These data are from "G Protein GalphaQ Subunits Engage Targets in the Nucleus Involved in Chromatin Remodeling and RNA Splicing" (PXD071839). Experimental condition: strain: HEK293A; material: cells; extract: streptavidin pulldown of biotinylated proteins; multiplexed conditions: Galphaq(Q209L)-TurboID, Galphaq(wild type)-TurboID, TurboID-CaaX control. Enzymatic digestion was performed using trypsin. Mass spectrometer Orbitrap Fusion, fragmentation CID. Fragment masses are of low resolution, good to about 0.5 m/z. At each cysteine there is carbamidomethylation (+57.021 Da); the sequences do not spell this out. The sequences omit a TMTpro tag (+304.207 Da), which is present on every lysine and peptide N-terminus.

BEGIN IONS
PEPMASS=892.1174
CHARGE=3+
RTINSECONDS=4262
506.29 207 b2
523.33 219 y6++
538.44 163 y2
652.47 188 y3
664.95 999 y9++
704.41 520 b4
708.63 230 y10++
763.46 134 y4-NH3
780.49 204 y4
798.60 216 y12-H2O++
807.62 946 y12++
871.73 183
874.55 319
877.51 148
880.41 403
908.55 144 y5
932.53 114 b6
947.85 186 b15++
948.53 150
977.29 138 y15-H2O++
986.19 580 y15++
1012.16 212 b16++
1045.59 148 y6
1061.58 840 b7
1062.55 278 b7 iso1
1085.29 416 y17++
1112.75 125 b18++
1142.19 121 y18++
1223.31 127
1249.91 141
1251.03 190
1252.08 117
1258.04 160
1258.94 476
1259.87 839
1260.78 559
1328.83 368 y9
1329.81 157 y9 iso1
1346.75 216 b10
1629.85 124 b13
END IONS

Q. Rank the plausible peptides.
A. {"SNPTPMEPTSPGEHQQNSK": "high, 99%"}

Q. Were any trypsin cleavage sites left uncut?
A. No, none.